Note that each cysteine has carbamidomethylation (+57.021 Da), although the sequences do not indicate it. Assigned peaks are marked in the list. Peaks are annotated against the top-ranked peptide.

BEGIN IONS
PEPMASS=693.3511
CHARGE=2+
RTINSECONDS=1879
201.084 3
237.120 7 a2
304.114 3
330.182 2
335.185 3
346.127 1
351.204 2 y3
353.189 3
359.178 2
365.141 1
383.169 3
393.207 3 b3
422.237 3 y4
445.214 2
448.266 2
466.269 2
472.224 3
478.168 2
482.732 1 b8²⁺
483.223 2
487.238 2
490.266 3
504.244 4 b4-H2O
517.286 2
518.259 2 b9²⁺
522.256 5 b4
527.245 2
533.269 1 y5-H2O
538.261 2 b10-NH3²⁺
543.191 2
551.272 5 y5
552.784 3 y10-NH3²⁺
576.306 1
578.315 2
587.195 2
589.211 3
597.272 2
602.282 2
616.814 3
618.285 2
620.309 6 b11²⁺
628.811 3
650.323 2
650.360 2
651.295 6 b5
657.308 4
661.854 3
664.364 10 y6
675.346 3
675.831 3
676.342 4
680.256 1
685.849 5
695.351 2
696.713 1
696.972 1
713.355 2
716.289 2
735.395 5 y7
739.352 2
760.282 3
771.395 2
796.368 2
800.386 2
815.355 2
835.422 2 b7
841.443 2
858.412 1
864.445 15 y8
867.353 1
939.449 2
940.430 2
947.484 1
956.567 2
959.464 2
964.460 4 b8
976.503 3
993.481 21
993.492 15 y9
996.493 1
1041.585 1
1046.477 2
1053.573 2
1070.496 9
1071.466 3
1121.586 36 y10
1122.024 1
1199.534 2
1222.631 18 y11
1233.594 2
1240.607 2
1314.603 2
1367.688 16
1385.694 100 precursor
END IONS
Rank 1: YTKEEALEAGFK
Probability correct: 99%
Next best: none close
PTMs: none
Error: +0.1 ppm
Backbone bonds with an ion: 10 of 11
Protein: Methyltransferase FkbM family (Fjoh_0324, A5FN58)
Neutral mass: 1384.688 Da
Stretches of unproven order: G10-F11

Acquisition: Material from Flavobacterium johnsoniae was analysed. The proteins had been digested by trypsin. For these measurements the instrument was timsTOF Pro.